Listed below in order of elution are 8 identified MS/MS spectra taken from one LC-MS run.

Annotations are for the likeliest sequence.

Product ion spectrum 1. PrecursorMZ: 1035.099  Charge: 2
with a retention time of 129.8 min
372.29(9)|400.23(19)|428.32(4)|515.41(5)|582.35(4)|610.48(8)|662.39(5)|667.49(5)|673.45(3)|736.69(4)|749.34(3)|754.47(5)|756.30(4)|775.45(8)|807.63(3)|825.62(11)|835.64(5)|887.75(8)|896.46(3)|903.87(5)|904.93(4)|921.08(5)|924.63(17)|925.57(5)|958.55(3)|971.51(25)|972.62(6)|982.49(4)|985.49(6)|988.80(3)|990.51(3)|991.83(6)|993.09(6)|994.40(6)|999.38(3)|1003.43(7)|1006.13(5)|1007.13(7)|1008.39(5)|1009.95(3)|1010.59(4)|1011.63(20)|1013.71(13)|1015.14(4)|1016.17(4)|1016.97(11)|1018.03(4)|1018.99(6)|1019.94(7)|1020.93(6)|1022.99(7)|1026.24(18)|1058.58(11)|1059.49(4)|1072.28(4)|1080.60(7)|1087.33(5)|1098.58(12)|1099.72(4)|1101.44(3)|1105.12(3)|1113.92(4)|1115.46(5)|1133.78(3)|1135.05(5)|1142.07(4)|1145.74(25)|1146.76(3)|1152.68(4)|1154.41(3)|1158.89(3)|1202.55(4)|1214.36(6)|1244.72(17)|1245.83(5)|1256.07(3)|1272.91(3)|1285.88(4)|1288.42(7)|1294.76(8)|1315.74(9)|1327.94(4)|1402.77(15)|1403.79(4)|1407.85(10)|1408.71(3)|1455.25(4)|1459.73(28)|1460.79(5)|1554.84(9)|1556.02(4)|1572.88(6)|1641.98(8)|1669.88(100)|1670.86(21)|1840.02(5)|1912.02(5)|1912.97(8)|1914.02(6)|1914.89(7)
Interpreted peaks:
428.32 → y4
515.41 → y5 +S
662.39 → y6 +F
775.45 → y7 +L
971.51 → y9 +PV
1058.58 → y10 +S
1145.74 → y11 +S
1244.72 → y12 +V
1315.74 → y13 +A
1402.77 → y14 +S
1459.73 → y15 +G
1572.88 → y16 +L
1669.88 → y17 +P
400.23 → b2 +(+229.16)-GL
610.48 → b4 +PL
667.49 → b5 +G
754.47 → b6 +S
825.62 → b7 +A
924.63 → b8 +V
1011.63 → b9 +S
1098.58 → b10 +S
1294.76 → b12 +PV
1407.85 → b13 +L
1641.98 → b15 +FS
807.63 → b7-H2O
1080.60 → b10-H2O
372.29 → a2
582.35 → a4
1554.84 → b14 or y16-H2O
1026.24 → precursor-H2O++
925.57 → b8 M+1
972.62 → y9 M+1
1059.49 → y10 M+1
1099.72 → b10 M+1
1146.76 → y11 M+1
1245.83 → y12 M+1
1403.79 → y14 M+1
1408.71 → b13 M+1
1460.79 → y15 M+1
1670.86 → y17 M+1
Peptide matches:
1) (+229.16)-GLPLGSAVSSPVLFSPVGR, secure
Modifications: a TMT 6/10/11-plex tag on the N-terminus; Bonds covered: 13 of 18; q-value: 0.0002; Protein: Nuclear pore complex protein Nup133 (NUP133, Q8WUM0); Protein positions: 36-54; Protein's organism: Homo sapiens; Precursor neutral mass: 2068.183 Da

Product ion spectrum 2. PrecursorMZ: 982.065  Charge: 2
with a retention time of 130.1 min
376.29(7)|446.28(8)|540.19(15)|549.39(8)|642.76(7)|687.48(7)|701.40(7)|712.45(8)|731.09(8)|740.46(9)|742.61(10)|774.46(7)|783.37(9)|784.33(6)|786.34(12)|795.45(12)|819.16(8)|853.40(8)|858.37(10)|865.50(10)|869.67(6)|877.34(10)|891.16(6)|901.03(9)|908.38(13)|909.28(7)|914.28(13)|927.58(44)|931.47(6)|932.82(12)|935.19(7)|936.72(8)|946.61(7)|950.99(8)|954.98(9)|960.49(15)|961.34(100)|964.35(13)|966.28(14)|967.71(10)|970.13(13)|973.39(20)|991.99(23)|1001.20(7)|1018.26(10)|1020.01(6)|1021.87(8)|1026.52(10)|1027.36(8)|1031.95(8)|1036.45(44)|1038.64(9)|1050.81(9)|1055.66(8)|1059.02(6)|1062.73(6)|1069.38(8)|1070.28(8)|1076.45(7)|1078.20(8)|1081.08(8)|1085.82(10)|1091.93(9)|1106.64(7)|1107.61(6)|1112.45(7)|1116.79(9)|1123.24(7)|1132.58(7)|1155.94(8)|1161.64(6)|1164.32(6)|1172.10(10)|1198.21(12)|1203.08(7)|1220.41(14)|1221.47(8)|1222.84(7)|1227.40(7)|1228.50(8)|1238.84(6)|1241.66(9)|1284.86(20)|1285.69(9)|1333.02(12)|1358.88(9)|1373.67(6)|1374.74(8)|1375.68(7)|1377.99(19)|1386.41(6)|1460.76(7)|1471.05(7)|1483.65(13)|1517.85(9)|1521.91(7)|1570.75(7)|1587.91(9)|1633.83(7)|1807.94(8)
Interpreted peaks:
376.29 → y1 +K(+229.16)
701.40 → y4 +IIV
927.58 → y6 +PE
1055.66 → y7 +Q
1517.85 → y10 +YWL
446.28 → b2 +(+229.16)-TD
795.45 → b4 +YW
908.38 → b5 +L
1036.45 → b6 +Q
1587.91 → b11
1038.64 → y7-NH3
1570.75 → b11-NH3
1460.76 → a10
909.28 → b5 M+1
Peptide matches:
1) (+229.16)-TDYWLQPEIIVK(+229.16), secure
Modifications: a TMT 6/10/11-plex tag on the N-terminus and a TMT 6/10/11-plex tag on K12; Bonds covered: 6 of 11; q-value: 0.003; Protein: DNA/RNA-binding protein KIN17 (KIN, O60870); Protein positions: 277-288; Protein's organism: Homo sapiens; Precursor neutral mass: 1962.115 Da

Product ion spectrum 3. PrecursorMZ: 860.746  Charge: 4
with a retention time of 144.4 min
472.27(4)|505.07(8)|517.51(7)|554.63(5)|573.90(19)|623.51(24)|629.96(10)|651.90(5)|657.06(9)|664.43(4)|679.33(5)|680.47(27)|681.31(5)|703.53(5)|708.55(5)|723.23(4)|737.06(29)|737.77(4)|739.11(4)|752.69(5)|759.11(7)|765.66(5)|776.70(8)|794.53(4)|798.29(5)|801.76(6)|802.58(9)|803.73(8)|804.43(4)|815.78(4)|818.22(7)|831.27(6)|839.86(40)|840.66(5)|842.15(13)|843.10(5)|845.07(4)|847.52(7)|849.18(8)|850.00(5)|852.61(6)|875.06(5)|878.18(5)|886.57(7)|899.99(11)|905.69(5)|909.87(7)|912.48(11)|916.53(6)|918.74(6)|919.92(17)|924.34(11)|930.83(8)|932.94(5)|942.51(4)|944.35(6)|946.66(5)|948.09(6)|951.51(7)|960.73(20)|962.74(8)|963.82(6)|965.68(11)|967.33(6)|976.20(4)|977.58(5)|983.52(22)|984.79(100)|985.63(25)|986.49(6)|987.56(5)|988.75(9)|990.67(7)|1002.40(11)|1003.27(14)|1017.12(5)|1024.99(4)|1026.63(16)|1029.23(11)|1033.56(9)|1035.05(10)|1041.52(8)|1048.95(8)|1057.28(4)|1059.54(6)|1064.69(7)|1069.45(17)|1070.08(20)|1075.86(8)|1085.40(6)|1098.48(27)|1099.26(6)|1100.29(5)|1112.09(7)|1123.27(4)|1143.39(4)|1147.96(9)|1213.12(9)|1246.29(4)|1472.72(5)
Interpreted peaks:
984.79 → y13++
657.06 → y13+++
1041.52 → y14++ +I
1070.08 → y15++ +G
1098.48 → y16++ +G
1147.96 → y17++ +V
679.33 → b4
1033.56 → b7 +PQE
573.90 → b8++ +I
623.51 → b9++ +V
680.47 → b11++ +GG
1472.72 → b12 +I
737.06 → b12++
Peptide matches:
1) (+229.16)-NAYTPQEIVGGIPDSEQLLPELLK(+229.16)K(+229.16), probable
Modifications: a TMT 6/10/11-plex tag on the N-terminus, a TMT 6/10/11-plex tag on K24 and a TMT 6/10/11-plex tag on K25; Bonds covered: 7 of 24; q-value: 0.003; Protein: N-acetylgalactosamine-6-sulfatase (GALNS, P34059); Protein positions: 106-130; Protein's organism: Homo sapiens; Precursor neutral mass: 3438.955 Da

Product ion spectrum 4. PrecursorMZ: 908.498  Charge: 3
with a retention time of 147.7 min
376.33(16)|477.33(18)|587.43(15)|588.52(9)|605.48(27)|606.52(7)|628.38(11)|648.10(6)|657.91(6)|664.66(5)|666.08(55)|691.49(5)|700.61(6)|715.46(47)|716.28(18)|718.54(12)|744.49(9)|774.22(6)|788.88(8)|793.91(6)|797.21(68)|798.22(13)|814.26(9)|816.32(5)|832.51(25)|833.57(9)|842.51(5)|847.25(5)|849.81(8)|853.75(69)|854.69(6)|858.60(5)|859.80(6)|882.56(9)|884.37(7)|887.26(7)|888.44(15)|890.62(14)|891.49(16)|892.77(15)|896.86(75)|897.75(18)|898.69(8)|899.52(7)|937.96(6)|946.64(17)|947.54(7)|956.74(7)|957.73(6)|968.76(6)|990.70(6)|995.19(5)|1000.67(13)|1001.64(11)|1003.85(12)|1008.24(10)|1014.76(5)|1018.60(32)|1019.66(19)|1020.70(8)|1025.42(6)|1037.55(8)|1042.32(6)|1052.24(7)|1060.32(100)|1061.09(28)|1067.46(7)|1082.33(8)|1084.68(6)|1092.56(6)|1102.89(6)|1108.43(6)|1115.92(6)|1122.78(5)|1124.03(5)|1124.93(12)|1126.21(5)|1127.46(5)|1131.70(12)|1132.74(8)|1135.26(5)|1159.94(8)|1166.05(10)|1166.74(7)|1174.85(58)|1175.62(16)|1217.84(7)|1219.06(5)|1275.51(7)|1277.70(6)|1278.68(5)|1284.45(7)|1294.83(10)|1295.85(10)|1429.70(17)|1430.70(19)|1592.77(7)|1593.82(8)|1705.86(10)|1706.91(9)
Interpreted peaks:
376.33 → y1 +K(+229.16)
477.33 → y2 +T
605.48 → y3 +Q
718.54 → y4 +L
832.51 → y5 +N
1018.60 → y6 +W
1131.70 → y7 +I
1294.83 → y8 +Y
628.38 → b3 +(+229.16)-WIV
666.08 → b10++
1429.70 → b11 +V
1592.77 → b12 +Y
797.21 → b12++
1705.86 → b13 +I
853.75 → b13++
946.64 → b14++ +W
1003.85 → b15++ +N
1060.32 → b16++ +L
1174.85 → b18++ +QT
587.43 → y3-H2O
1000.67 → y6-H2O
1277.70 → y8-NH3
744.49 → a5
715.46 → b4 or b11++
606.52 → y3 M+1
833.57 → y5 M+1
1019.66 → y6 M+1
1132.74 → y7 M+1
1278.68 → y8-NH3 M+1
1295.85 → y8 M+1
1430.70 → b11 M+1
1593.82 → b12 M+1
1706.91 → b13 M+1
Peptide matches:
1) (+229.16)-WIVSGSEDNLVYIWNLQTK(+229.16), secure
Modifications: a TMT 6/10/11-plex tag on the N-terminus and a TMT 6/10/11-plex tag on K19; Bonds covered: 10 of 18; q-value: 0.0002; Precursor neutral mass: 2722.472 Da

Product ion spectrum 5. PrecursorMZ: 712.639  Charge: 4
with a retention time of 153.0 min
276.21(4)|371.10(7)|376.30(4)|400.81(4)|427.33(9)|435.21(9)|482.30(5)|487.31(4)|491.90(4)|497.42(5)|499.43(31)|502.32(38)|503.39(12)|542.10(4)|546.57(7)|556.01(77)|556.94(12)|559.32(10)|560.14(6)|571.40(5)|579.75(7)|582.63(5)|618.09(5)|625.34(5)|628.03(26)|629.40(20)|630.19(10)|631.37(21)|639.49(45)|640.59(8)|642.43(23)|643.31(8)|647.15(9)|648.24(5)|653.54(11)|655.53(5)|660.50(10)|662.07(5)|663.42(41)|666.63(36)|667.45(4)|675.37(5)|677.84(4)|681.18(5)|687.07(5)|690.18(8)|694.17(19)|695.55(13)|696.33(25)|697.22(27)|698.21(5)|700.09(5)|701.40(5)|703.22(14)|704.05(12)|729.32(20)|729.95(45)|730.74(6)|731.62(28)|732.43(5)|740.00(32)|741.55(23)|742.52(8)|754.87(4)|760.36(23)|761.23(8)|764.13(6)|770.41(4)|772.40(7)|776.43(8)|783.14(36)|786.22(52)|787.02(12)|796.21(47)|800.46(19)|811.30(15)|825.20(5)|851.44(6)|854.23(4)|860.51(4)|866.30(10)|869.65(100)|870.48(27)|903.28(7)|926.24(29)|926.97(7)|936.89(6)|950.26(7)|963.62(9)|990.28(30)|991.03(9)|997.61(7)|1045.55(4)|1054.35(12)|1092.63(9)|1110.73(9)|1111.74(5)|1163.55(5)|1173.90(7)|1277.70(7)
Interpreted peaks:
276.21 → y2 +TR
502.32 → y4 +PE
631.37 → y5 +E
760.36 → y6 +E
559.32 → y7++ +K(+229.16)
1277.70 → y8 +C(+57.02)
639.49 → y8++
731.62 → y10++ +AL
796.21 → y11++ +E
926.24 → y13++ +LF
990.28 → y14++ +Q
660.50 → y14+++
1054.35 → y15++ +Q
703.22 → y15+++
642.43 → b4
741.55 → b5 +V
997.61 → b7 +QQ
499.43 → b7++
1110.73 → b8 +L
556.01 → b8++
629.40 → b9++ +F
694.17 → b10++ +E
729.32 → b11++ +A
786.22 → b12++ +L
866.30 → b13++ +C(+57.02)
1092.63 → b8-H2O
869.65 → y12++ or b6
503.39 → y4 M+1
643.31 → b4 M+1
742.52 → b5 M+1
761.23 → y6 M+1
1111.74 → b8 M+1
Peptide matches:
1) (+229.16)-DIALVQQLFEALC(+57.02)K(+229.16)EEPETR, secure
Modifications: a TMT 6/10/11-plex tag on the N-terminus, carbamidomethylation on C13 and a TMT 6/10/11-plex tag on K14; Bonds covered: 14 of 19; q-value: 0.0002; Protein: Proteasome adapter and scaffold protein ECM29 (ECPAS, Q5VYK3); Protein positions: 437-456; Protein's organism: Homo sapiens; Precursor neutral mass: 2846.527 Da

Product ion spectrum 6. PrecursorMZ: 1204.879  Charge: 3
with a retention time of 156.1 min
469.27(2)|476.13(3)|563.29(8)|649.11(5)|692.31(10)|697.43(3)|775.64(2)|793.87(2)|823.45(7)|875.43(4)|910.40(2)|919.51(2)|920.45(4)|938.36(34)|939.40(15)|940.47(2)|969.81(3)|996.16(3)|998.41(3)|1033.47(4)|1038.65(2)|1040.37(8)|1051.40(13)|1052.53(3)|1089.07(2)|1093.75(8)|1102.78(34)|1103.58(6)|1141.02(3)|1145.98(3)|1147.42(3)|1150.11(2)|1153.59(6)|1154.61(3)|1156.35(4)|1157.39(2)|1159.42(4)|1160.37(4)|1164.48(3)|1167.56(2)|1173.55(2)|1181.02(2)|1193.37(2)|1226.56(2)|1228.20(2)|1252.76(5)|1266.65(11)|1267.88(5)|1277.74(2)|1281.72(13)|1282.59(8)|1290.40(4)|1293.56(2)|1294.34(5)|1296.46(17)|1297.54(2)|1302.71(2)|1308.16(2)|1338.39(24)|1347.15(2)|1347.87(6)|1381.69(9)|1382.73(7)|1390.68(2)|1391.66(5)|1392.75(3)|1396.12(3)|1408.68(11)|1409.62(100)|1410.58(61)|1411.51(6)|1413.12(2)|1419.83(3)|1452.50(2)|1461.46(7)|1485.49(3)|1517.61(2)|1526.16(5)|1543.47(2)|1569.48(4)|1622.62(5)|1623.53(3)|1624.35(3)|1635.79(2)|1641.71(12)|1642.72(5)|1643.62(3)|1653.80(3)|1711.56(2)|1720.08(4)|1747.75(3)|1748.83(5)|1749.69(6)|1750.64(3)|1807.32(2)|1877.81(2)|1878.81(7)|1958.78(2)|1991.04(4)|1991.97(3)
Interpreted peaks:
476.13 → y4
563.29 → y5 +S
692.31 → y6 +E
823.45 → y7 +M
938.36 → y8 +D
1051.40 → y9 +L
1164.48 → y10 +L
1293.56 → y11 +E
1408.68 → y12 +D
1622.62 → y14 +DV
1102.78 → y19++
1167.56 → b7
1296.46 → b8 +E
1409.62 → b9 +I
1748.83 → b12 +PEL
1991.04 → b14 +EI
996.16 → b14++
1281.72 → b19++
1338.39 → b20++ +L
920.45 → y8-H2O
1033.47 → y9-H2O
1390.68 → y12-H2O
1381.69 → a9
939.40 → y8 M+1
1052.53 → y9 M+1
1297.54 → b8 M+1
1410.58 → b9 M+1
1623.53 → y14 M+1
1991.97 → b14 M+1
Peptide matches:
1) (+229.16)-LYDC(+57.02)QEEEIPELEIDVDELLDMESDDAR, secure
Modifications: a TMT 6/10/11-plex tag on the N-terminus and carbamidomethylation on C4; Bonds covered: 14 of 27; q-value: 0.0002; Protein: Protein phosphatase 1 regulatory subunit 14B (PPP1R14B, Q96C90); Protein positions: 82-109; Protein's organism: Homo sapiens; Precursor neutral mass: 3611.615 Da

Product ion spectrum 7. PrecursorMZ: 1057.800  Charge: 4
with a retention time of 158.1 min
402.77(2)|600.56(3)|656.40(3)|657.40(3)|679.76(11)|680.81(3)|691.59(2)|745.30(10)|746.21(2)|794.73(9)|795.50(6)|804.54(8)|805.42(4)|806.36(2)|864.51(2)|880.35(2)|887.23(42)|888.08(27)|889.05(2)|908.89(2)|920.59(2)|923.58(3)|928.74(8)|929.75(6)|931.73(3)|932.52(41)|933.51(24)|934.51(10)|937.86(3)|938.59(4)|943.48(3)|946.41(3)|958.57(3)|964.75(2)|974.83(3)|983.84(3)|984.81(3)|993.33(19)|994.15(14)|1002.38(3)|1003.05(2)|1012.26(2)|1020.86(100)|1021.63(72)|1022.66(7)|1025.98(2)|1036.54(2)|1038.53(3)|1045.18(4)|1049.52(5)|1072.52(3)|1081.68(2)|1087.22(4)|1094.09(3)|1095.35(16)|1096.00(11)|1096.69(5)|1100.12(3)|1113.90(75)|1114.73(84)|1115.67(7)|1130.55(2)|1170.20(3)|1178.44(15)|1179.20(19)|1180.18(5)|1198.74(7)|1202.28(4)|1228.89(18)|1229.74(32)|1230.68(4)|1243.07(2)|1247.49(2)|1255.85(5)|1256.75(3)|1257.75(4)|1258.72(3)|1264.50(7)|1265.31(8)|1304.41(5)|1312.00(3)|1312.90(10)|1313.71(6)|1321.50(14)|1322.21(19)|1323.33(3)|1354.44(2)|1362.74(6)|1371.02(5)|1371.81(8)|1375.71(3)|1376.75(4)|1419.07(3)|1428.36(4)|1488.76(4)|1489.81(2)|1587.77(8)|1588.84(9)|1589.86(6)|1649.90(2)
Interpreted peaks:
943.48 → y7
1020.86 → y17++
1113.90 → y18++ +W
1178.44 → y19++ +E
1228.89 → y20++ +T
1321.50 → y22++ +NA
804.54 → b5
932.52 → b6 +Q
1130.55 → b8 +PT
1375.71 → b11 +SSA
1488.76 → b12 +L
1587.77 → b13 +V
794.73 → b13++
887.23 → b15++ +NA
1095.35 → b18++ +TEW
993.33 → b17-H2O++
805.42 → b5 M+1
933.51 → b6 M+1
1489.81 → b12 M+1
1588.84 → b13 M+1
Peptide matches:
1) (+229.16)-STC(+57.02)LLQPTSSALVNATEWPPFVVTLDEVELIHFER, probable
Modifications: a TMT 6/10/11-plex tag on the N-terminus and carbamidomethylation on C3; Bonds covered: 11 of 34; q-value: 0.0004; Protein: FACT complex subunit SPT16 (SUPT16H, Q9Y5B9); Protein positions: 813-847; Protein's organism: Homo sapiens; Precursor neutral mass: 4227.171 Da

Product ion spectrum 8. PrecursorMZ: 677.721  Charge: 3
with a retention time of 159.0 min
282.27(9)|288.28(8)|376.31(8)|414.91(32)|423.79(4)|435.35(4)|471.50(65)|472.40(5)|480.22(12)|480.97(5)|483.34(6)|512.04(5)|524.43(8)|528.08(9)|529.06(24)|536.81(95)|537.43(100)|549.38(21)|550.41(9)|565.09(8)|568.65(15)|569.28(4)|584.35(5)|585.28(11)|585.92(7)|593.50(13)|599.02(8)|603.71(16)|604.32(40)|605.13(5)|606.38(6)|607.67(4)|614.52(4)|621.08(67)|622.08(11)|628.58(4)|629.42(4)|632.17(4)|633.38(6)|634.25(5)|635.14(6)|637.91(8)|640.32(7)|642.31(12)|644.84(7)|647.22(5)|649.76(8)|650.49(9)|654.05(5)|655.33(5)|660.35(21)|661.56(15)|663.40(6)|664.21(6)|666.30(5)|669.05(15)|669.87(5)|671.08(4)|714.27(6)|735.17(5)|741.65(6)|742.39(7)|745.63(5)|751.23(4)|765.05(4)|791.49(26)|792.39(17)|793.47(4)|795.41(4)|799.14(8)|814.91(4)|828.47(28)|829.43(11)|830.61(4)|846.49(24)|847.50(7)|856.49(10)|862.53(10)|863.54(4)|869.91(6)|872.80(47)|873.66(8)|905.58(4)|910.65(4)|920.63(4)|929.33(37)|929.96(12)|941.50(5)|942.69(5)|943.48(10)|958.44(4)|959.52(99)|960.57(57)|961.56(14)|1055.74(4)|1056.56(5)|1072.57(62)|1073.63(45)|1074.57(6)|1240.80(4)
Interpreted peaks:
288.28 → y2 +LR
435.35 → y3 +F
549.38 → y4 +N
791.49 → y6 +IE
862.53 → y7 +A
1072.57 → y9 +PL
536.81 → y9++
593.50 → y10++ +I
765.05 → y13++ +ELT
846.49 → b5
959.52 → b6 +I
1056.56 → b7 +P
529.06 → b7++
585.28 → b8++ +L
1240.80 → b9 +A
621.08 → b9++
799.14 → b12++ +IEN
872.80 → b13++ +F
929.33 → b14++ +L
660.35 → y5-H2O
828.47 → b5-H2O
604.32 → a3
550.41 → y4 M+1
792.39 → y6 M+1
829.43 → b5-H2O M+1
847.50 → b5 M+1
960.57 → b6 M+1
1073.63 → y9 M+1
Peptide matches:
1) (+229.16)-LC(+57.02)ELTIPLAIENFLR, secure
Modifications: a TMT 6/10/11-plex tag on the N-terminus and carbamidomethylation on C2; Bonds covered: 10 of 14; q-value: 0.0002; Protein: Glutathione S-transferase C-terminal domain-containing protein (GSTCD, Q8NEC7); Protein positions: 149-163; Protein's organism: Homo sapiens; Precursor neutral mass: 2030.141 Da

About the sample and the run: The sample was sourced from Homo sapiens. The protease here was trypsin. Recorded with CID fragmentation (instrument: Orbitrap Fusion Lumos). Fragment masses are of low resolution, good to about 0.5 m/z.